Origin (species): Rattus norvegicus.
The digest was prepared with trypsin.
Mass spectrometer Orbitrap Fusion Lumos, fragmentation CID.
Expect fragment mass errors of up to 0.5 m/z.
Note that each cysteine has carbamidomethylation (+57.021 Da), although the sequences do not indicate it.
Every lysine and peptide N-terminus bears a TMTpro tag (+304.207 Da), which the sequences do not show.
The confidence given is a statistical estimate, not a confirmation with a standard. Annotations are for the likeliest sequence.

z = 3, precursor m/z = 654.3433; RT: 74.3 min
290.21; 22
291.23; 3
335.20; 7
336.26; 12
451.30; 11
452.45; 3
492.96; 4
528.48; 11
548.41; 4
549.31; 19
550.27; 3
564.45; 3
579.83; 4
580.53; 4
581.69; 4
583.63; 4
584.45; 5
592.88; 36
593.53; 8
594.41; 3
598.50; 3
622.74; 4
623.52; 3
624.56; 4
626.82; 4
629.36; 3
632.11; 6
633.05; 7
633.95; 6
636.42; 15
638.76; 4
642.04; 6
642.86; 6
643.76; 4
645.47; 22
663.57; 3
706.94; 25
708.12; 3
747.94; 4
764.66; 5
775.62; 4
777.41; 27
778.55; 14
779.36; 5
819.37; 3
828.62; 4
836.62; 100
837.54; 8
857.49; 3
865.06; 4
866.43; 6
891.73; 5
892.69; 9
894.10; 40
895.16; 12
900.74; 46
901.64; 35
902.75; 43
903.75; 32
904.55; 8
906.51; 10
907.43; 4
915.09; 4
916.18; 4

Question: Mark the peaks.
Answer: 290.21 [y2], 492.96 [y5^2], 528.48 [y6^2], 549.31 [b2], 550.27 [b2+i], 592.88 [y7^2], 706.94 [y9^2], 777.41 [b4], 778.55 [b4+i], 836.62 [b9^2], 894.10 [b10^2], 906.51 [b5], 907.43 [b5+i]

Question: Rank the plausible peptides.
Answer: EDLDEAFKDDR [0.99]

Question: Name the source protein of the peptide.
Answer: Tensin 1 (Tns1, A0A8I6A656), residues 456 to 466.

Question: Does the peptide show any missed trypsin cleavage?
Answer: No cut occurred after K8, so the count is 1.

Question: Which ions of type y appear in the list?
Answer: y2, y5, y6, y7 and y9.

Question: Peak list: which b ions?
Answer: b2, b4, b5, b9 and b10.